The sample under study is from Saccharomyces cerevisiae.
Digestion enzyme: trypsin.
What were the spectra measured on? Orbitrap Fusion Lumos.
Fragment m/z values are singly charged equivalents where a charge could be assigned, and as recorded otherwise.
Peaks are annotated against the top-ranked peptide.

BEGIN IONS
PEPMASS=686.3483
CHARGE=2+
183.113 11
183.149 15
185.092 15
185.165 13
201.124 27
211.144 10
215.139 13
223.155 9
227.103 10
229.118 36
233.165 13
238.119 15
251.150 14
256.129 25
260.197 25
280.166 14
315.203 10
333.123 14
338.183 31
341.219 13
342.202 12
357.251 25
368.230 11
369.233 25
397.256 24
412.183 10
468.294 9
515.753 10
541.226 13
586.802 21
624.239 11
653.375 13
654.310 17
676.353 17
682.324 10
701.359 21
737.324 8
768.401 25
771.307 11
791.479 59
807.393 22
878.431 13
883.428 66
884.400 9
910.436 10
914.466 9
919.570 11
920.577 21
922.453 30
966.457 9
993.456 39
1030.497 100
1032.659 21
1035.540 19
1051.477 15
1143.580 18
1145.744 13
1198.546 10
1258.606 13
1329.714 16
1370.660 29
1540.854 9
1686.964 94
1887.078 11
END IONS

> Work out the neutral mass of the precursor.
From (m/z − 1.00728) × 2 we get 1370.682 Da.

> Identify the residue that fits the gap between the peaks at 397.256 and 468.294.
Gap of 71.038 observed, consistent with residue mass 71.037 for alanine (A).

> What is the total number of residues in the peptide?
Its length is 12 residues.

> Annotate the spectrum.
201.124 → a2
229.118 → b2
260.197 → y2
342.202 → b3
397.256 → y3
468.294 → y4
515.753 → y9 2+
653.375 → y6
768.401 → y7
883.428 → y8
1030.497 → y9
1143.580 → y10
1258.606 → y11

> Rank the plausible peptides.
LDIFDDNAAHLK
ID confidence: 99%